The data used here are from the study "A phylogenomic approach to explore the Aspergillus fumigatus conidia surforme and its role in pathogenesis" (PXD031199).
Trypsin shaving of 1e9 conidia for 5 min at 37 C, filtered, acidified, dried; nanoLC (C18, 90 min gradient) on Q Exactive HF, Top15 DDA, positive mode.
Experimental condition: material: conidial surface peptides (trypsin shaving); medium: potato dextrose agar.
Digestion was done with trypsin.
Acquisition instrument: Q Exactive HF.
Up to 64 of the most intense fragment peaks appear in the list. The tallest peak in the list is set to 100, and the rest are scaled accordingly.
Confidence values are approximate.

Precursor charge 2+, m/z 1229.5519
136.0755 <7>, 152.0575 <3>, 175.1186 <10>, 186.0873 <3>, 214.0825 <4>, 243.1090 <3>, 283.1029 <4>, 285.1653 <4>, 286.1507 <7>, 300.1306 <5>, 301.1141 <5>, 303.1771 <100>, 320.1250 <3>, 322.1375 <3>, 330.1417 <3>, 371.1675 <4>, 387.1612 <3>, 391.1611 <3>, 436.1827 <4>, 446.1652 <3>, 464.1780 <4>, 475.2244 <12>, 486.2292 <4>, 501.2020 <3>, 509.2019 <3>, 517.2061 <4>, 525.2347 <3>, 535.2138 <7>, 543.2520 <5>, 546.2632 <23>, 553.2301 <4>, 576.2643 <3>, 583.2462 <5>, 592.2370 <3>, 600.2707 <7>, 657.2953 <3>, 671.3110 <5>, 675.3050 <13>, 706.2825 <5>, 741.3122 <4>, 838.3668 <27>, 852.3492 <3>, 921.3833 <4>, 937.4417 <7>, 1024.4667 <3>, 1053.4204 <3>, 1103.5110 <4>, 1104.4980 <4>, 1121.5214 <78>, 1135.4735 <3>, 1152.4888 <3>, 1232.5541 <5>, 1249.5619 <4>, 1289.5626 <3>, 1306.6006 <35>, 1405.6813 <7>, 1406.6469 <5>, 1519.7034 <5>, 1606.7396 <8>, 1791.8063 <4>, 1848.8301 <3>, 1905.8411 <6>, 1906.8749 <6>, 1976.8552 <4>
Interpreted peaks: y1 175.1186, y2 303.1771, y4 475.2244, y5 546.2632, y6 675.3050, y7 838.3668, y8 937.4417, y9 1024.4667, y10 1121.5214, y12 1306.6006, y13 1405.6813, y14 1519.7034, y15 1606.7396, y17 1791.8063, y18 1848.8301, b6 553.2301, b10 852.3492, b12 1053.4204, b13 1152.4888, y2-H2O 285.1653, y2-NH3 286.1507, y6-H2O 657.2953, y10-H2O 1103.5110, y10-NH3 1104.4980, y11-NH3 1232.5541, y12-NH3 1289.5626, b3-H2O 214.0825, b4-H2O 301.1141, b5-H2O 464.1780, b6-H2O 535.2138, b7-H2O 592.2370, b9-H2O 706.2825, b13-NH3 1135.4735, internal GQ 186.0873, internal GGQ 243.1090, internal GGGQ 300.1306, internal SYA 322.1375, internal QSN 330.1417, internal GQSN 387.1612, internal PSVYE 576.2643, Y immonium 136.0755
Match: SGSSYAGGGQSNVGQPSVYEAGDQR [very high, 99%]
Mods: none
Chemical formula: C100H152N32O41
Calculated monoisotopic mass: 2457.0793 Da
Error: +4.1 ppm
Explained intensity: 82%
Bond coverage: 16 of 24
Order not shown by the fragments: S1-A6, G9-Q10, G14-Q15, G22-D23